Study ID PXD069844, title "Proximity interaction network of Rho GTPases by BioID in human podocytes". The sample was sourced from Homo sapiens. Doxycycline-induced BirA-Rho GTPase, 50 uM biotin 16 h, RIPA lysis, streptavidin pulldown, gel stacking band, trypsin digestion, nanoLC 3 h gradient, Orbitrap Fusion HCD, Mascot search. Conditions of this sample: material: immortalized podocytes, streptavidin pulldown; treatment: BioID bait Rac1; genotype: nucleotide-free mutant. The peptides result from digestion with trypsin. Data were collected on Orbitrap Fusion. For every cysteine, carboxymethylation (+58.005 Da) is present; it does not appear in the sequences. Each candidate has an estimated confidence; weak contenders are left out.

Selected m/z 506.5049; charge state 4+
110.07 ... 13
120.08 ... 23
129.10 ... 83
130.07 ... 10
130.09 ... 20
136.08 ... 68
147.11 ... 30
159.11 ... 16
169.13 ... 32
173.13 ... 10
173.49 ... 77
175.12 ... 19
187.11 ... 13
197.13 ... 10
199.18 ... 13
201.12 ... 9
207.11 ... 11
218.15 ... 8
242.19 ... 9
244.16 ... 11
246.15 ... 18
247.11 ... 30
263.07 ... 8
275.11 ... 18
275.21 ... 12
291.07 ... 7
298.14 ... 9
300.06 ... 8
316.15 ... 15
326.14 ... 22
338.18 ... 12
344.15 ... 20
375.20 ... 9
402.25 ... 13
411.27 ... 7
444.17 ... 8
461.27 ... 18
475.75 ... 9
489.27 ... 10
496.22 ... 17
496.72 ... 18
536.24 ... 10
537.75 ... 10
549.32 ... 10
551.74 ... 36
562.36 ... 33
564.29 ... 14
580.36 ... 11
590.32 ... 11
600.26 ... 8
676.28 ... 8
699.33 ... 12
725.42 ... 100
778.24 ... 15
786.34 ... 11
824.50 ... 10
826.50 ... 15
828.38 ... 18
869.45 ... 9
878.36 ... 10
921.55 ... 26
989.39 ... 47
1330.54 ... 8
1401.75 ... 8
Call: ICEVRPCGQPVYSSLKK - high
Modified residues: only the fixed ones | Chemical formula: C87H143N23O28S2 | Mass error: -0.5 ppm | Intensity explained: 42% | Bond coverage: 8 of 16 | Protein: CCN family member 1 (CCN1, O00622) | Position in protein: 266-282 | Species: Homo sapiens | Observed mass: 2021.990 Da
Peak identities:
110.07 ... 13 = n/a
120.08 ... 23 = n/a
129.10 ... 83 = y1-H2O+
130.07 ... 10 = n/a
130.09 ... 20 = y1-NH3+
136.08 ... 68 = Imm-Y
147.11 ... 30 = y1+
159.11 ... 16 = y4+++
169.13 ... 32 = n/a
173.13 ... 10 = n/a
173.49 ... 77 = n/a
175.12 ... 19 = n/a
187.11 ... 13 = n/a
197.13 ... 10 = n/a
199.18 ... 13 = n/a
201.12 ... 9 = n/a
207.11 ... 11 = n/a
218.15 ... 8 = n/a
242.19 ... 9 = n/a
244.16 ... 11 = n/a
246.15 ... 18 = n/a
247.11 ... 30 = a2+
263.07 ... 8 = n/a
275.11 ... 18 = b2+
275.21 ... 12 = y2+
291.07 ... 7 = n/a
298.14 ... 9 = n/a
300.06 ... 8 = n/a
316.15 ... 15 = n/a
326.14 ... 22 = n/a
338.18 ... 12 = n/a
344.15 ... 20 = n/a
375.20 ... 9 = n/a
402.25 ... 13 = n/a
411.27 ... 7 = n/a
444.17 ... 8 = n/a
461.27 ... 18 = y8++
475.75 ... 9 = n/a
489.27 ... 10 = n/a
496.22 ... 17 = n/a
496.72 ... 18 = n/a
536.24 ... 10 = n/a
537.75 ... 10 = n/a
549.32 ... 10 = n/a
551.74 ... 36 = b9++
562.36 ... 33 = y5+
564.29 ... 14 = n/a
580.36 ... 11 = n/a
590.32 ... 11 = n/a
600.26 ... 8 = b10++
676.28 ... 8 = n/a
699.33 ... 12 = n/a
725.42 ... 100 = y6+
778.24 ... 15 = n/a
786.34 ... 11 = n/a
824.50 ... 10 = y7+
826.50 ... 15 = n/a
828.38 ... 18 = n/a
869.45 ... 9 = n/a
878.36 ... 10 = n/a
921.55 ... 26 = y8+
989.39 ... 47 = n/a
1330.54 ... 8 = n/a
1401.75 ... 8 = n/a